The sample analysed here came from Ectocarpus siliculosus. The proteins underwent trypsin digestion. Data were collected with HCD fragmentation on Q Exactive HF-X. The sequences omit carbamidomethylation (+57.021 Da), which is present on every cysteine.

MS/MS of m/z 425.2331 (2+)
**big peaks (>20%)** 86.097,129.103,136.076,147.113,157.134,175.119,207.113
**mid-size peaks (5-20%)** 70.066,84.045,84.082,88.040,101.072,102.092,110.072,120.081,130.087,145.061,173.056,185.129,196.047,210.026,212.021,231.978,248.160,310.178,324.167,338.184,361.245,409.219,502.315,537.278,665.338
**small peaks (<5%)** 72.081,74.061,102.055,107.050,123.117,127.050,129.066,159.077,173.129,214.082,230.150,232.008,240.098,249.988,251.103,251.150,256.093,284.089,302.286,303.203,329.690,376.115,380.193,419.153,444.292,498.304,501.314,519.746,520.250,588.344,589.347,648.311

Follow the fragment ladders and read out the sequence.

The precursor's neutral mass is 848.452 Da, given m/z 425.2331 and charge 2+.

y ladder, starting at 19.018 for water plus a proton, read from the C-terminus:
y1 175.119: +156.101 = R
y2 338.184: +163.065 = Y
y3 409.219: +71.035 = A
y4 537.278: +128.059 = Q
y5 665.338: +128.060 = Q
From: last y ion; to: whole peptide (MH+); difference: 184.12 = possibly A + L/I

That gives [gap 184.12]QQAYR; these steps do not settle the rest.

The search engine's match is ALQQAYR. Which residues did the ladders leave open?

AL weighs 184.121, for the gap of 184.12.
The peptide's calculated mass is 848.450 Da.

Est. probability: 0.98
Labelled peaks: 84.05 immonium Q-NH3; 86.10 immonium L/I; 101.07 immonium Q; 136.08 immonium Y; 157.13 a2+; 175.12 y1+; 185.13 b2+; 338.18 y2+; 409.22 y3+; 520.25 y4-NH3+; 537.28 y4+; 648.31 y5-NH3+; 665.34 y5+